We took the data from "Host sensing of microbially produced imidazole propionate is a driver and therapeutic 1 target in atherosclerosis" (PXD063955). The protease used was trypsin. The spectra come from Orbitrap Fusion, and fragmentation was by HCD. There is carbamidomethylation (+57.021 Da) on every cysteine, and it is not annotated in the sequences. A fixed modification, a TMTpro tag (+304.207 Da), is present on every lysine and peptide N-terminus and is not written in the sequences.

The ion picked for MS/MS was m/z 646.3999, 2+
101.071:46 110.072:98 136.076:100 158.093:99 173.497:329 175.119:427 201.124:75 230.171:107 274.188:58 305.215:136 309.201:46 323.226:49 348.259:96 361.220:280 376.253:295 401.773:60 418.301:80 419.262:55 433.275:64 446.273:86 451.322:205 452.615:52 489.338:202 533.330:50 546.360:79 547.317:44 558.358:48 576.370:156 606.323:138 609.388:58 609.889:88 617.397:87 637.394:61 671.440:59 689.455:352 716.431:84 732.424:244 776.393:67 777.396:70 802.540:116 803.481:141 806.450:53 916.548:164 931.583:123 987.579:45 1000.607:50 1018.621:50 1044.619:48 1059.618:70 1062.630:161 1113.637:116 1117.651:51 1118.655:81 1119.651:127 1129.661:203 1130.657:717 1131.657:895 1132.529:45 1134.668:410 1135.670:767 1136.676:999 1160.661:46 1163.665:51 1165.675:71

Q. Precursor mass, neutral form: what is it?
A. Using (m/z − 1.00728) × 2, the mass is 1290.785 Da.

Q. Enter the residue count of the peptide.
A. A total of 9 residues.

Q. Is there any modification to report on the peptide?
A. No modifications to list.

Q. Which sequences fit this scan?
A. AISLIESVR, confident

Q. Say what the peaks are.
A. 158.09: y1-NH3; 175.12: y1; 274.19: y2; 305.22: cleaved tag; 348.26: a1; 361.22: y3; 376.25: b1; 489.34: b2; 558.36: b3-H2O; 576.37: b3; 637.39: p-H2O^2; 671.44: b4-H2O; 689.46: b4; 716.43: y6; 802.54: b5; 916.55: y8; 931.58: b6; 1000.61: b7-H2O; 1018.62: b7